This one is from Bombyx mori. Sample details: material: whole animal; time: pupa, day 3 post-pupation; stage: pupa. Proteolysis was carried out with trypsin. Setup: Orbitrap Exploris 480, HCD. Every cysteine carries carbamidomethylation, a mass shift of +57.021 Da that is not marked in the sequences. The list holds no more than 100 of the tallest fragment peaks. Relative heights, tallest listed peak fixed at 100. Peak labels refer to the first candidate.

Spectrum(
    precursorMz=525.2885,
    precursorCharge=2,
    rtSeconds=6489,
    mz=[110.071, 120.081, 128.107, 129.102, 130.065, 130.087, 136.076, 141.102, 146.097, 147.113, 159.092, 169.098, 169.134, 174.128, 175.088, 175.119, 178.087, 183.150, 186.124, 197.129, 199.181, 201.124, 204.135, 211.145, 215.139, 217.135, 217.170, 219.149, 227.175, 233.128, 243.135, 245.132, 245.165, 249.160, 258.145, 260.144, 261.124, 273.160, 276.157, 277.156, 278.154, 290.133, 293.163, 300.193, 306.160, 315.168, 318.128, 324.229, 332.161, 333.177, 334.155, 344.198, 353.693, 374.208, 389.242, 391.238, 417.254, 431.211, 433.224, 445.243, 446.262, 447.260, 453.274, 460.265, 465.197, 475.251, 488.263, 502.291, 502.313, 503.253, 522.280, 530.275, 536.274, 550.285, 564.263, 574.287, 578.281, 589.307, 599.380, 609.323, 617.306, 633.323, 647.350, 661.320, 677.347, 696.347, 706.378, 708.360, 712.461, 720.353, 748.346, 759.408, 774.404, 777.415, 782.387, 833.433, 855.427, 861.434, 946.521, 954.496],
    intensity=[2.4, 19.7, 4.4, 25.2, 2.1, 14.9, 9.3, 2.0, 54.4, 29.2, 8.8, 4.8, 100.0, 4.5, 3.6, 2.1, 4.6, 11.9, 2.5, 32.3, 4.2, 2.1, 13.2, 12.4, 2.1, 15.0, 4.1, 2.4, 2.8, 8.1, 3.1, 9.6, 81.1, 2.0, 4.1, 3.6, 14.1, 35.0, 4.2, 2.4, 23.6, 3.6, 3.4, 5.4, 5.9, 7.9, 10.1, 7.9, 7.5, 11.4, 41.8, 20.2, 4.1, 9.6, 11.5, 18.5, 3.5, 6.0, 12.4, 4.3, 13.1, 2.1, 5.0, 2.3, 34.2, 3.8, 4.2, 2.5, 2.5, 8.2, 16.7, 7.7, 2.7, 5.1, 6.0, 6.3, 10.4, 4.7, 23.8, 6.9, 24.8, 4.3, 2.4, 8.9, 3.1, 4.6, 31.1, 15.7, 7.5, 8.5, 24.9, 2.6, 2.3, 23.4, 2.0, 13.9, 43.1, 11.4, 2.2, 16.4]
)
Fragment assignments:
120.081,Imm-F
129.102,y1-H2O
130.087,y1-NH3
136.076,Imm-Y
147.113,y1
186.124,y2-H2O
204.135,y2
245.165,a2
273.160,b2
315.168,y3-H2O
332.161,internal APY
333.177,y3
344.198,b3
353.693,y6²⁺
374.208,internal PYL
445.243,internal APYL
446.262,y4
503.253,internal PYLE
609.323,y5
706.378,y6
759.408,y7-H2O
777.415,y7
Best match: (+26.02)-VFAPYLEGK 80%; alternatively anything else 20%
Precursor neutral mass: 1048.562 Da